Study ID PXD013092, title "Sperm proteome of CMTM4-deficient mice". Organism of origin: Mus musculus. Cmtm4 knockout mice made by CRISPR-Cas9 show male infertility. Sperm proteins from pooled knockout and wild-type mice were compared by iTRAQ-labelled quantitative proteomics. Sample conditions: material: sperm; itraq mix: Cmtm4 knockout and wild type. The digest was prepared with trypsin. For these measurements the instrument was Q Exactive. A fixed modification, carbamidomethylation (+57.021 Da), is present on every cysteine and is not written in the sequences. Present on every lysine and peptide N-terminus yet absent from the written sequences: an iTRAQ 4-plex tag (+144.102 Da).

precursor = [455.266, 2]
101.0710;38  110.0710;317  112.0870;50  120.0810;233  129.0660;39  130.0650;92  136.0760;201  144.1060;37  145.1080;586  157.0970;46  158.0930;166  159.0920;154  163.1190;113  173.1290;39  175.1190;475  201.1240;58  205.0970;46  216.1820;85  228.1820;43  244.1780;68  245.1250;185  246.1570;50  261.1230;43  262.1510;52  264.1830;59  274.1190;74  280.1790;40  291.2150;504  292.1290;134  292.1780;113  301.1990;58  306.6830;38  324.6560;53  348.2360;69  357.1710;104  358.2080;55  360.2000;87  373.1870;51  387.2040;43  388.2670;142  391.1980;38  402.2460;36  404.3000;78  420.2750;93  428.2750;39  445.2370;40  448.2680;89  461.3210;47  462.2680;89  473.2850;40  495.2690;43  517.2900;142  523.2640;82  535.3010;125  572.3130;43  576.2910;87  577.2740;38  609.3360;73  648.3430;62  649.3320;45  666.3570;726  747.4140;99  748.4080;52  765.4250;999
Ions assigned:
112.0870,Imm-R-NH3
120.0810,Imm-F
145.1080,tag ion
158.0930,y1-NH3
175.1190,y1
216.1820,a1
244.1780,b1
245.1250,y2-NH3
262.1510,y2
274.1190,GFS-H2O internal
292.1290,GFS internal
301.1990,b2
358.2080,y3-NH3
420.2750,a3
445.2370,y4-NH3
448.2680,b3
462.2680,y4
517.2900,b4-H2O
535.3010,b4
609.3360,y5
648.3430,y6-H2O
649.3320,y6-NH3
666.3570,y6
Best match: VGFSLSR
Estimated confidence: very strong, 99%
Elemental formula: C38[13C]3H68N11[15N]O11
Cleavages seen: 6 of 6
Precursor neutral mass: 908.517 Da
Stretches of unproven order: none